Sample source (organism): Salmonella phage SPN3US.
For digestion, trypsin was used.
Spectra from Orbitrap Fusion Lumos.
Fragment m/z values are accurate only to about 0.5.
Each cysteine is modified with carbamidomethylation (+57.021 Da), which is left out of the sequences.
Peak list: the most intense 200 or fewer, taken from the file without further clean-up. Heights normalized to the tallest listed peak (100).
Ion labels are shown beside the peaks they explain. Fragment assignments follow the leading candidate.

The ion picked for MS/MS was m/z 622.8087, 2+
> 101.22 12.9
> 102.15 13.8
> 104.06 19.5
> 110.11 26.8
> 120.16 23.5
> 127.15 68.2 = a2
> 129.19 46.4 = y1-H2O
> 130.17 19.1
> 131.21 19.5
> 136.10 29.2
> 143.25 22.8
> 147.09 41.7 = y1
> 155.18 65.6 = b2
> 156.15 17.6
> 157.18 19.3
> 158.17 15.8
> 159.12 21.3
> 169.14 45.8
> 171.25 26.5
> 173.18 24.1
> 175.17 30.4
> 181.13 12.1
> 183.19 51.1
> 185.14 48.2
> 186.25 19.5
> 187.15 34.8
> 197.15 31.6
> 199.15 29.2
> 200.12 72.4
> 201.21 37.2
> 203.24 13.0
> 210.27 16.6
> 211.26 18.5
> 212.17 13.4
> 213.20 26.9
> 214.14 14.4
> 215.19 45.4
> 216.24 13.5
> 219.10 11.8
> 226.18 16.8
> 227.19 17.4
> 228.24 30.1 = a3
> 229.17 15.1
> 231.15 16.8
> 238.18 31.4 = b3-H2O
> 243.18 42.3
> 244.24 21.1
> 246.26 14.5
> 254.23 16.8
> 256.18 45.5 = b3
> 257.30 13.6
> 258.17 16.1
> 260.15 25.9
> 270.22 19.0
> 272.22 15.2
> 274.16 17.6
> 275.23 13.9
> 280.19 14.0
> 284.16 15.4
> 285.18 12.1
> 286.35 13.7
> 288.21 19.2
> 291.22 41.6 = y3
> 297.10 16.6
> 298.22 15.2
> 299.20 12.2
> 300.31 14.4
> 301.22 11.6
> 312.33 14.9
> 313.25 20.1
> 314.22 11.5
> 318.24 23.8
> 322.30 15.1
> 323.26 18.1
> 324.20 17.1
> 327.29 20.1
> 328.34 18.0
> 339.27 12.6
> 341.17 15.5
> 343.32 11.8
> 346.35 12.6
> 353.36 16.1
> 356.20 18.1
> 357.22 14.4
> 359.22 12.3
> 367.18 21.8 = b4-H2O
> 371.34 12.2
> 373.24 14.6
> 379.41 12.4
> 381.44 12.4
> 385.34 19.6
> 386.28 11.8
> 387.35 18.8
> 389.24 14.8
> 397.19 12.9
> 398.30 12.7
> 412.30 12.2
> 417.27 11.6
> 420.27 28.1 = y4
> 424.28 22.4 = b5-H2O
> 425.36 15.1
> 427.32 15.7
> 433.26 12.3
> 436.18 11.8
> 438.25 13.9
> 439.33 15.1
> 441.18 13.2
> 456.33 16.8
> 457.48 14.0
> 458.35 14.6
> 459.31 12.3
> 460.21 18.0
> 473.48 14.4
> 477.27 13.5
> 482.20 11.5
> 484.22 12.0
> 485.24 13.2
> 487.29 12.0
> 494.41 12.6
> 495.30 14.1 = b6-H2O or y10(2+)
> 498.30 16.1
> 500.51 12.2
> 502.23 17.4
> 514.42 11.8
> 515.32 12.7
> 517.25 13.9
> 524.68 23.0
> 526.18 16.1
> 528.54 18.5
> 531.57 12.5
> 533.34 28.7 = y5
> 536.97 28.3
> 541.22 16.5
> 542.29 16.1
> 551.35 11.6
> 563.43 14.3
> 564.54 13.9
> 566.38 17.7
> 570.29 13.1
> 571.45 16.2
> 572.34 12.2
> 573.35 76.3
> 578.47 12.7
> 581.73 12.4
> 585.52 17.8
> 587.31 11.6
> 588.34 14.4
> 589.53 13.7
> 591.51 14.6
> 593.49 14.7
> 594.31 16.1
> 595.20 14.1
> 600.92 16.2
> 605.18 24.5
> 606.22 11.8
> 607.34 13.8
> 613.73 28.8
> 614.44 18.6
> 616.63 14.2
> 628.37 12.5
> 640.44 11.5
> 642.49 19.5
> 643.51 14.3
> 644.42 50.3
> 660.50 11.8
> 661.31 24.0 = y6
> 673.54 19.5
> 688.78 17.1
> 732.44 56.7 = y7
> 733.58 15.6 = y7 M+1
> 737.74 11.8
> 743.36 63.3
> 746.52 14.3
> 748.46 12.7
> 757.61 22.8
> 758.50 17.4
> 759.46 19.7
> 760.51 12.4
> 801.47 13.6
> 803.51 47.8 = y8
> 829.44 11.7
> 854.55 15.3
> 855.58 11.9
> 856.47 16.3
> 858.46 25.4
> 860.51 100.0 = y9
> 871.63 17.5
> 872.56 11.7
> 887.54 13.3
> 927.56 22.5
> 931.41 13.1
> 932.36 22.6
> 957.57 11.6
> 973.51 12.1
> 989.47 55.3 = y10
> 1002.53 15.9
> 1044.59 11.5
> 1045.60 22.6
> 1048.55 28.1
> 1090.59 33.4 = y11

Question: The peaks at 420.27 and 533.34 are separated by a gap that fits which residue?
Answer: Taking the difference yields 113.07, in agreement with leucine or isoleucine (L/I), residue mass 113.08.

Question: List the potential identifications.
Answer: GPTEGAAQLEGSK (99%)

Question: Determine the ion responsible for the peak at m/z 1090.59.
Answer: Ion: y11. m/z: 1090.59. Corresponds to the last 11 residues (TEGAAQLEGSK), charge 1+.